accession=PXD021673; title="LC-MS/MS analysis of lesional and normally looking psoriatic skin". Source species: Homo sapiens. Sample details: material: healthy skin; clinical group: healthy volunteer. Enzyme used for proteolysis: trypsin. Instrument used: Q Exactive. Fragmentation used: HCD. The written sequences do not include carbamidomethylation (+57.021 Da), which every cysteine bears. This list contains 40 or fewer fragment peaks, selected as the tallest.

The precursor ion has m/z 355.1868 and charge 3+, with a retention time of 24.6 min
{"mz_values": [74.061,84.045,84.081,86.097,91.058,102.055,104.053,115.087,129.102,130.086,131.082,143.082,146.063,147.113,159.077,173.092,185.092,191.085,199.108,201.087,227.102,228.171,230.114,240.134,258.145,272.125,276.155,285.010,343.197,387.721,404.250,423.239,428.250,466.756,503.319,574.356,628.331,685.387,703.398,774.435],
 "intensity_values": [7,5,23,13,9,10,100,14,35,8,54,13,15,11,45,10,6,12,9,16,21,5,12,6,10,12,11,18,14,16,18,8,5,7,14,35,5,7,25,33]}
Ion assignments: 74.06 (y1++), 84.05 (E-H2O immonium), 84.08 (K-NH3 immonium), 102.06 (E immonium), 104.05 (M immonium), 115.09 (internal AA-CO), 129.10 (y1-H2O), 130.09 (y1-NH3), 131.08 (internal SA-CO), 143.08 (internal AA), 147.11 (y1), 159.08 (internal SA), 173.09 (internal AE-CO), 191.09 (a2), 201.09 (internal AE), 228.17 (internal VK), 230.11 (internal SAA), 258.15 (y2-H2O), 272.13 (internal AAE), 276.16 (y2), 343.20 (y6-H2O++), 387.72 (y7++), 404.25 (y3), 423.24 (y8++), 428.25 (internal EAVK), 466.76 (y9++), 503.32 (y4), 574.36 (y5), 685.39 (y6-H2O), 703.40 (y6), 774.44 (y7)
Proposed peptides: {"MSAAEAVKEK": 0.99}
Calculated monoisotopic mass: 1062.5379 Da
Backbone bonds with an ion: 9 of 9
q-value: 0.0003
Protein: Desmoplakin (DSP, P15924)
Protein positions: 2707-2716
Species: Homo sapiens
Observed mass: 1062.539 Da
Order taken from the database: none